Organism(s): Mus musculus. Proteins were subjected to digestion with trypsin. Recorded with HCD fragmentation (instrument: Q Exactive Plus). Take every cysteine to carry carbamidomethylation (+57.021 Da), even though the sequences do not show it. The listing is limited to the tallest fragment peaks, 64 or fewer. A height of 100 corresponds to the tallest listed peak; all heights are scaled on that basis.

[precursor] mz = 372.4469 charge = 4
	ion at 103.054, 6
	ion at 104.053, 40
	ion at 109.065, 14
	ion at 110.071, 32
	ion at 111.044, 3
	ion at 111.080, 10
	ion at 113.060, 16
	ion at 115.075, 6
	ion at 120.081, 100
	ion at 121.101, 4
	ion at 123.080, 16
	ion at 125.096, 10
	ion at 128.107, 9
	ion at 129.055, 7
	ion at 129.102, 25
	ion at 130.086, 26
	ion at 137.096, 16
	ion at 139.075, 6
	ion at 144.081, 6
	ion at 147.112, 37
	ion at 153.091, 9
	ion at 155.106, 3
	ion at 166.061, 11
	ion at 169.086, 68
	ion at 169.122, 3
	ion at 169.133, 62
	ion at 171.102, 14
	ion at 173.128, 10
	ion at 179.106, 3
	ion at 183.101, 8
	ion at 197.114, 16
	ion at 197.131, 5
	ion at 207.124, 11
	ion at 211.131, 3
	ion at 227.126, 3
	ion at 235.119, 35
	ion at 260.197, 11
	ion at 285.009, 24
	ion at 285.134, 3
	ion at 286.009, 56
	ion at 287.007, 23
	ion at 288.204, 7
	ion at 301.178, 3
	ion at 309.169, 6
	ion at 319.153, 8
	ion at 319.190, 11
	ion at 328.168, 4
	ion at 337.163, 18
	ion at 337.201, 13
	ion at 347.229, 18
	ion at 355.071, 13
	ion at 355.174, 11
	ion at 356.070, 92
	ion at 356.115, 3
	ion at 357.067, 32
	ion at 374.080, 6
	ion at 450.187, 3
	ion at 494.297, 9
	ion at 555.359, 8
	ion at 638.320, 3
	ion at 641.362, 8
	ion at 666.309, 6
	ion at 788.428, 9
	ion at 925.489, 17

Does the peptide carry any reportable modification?
Negative.

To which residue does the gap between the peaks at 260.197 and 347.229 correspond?
Gap: 87.032 | Match: serine (S) | Residue mass: 87.032

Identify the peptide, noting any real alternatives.
MPVPHHFFFSLK
ID confidence: very strong

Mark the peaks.
  120.081 imm F
  104.053 imm M
  147.112 y1
  110.071 imm H
  130.086 y1-NH3
  129.102 y1-H2O
  347.229 y3
  925.489 y7
  260.197 y2
  788.428 y6
  494.297 y4
  641.362 y5
  309.169 y7^3+
  666.309 int. PHHFF
  328.168 b3

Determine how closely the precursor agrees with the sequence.
Computed m/z 372.4471, giving -0.4 ppm error.

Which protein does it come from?
Dedicator of cyto-kinesis 3 (Dock3, F8VPQ1), residues 211 to 222.

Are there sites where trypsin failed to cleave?
No, none.

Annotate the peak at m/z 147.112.
At m/z 147.112: y1, corresponding to the last residue (K), charge 1+.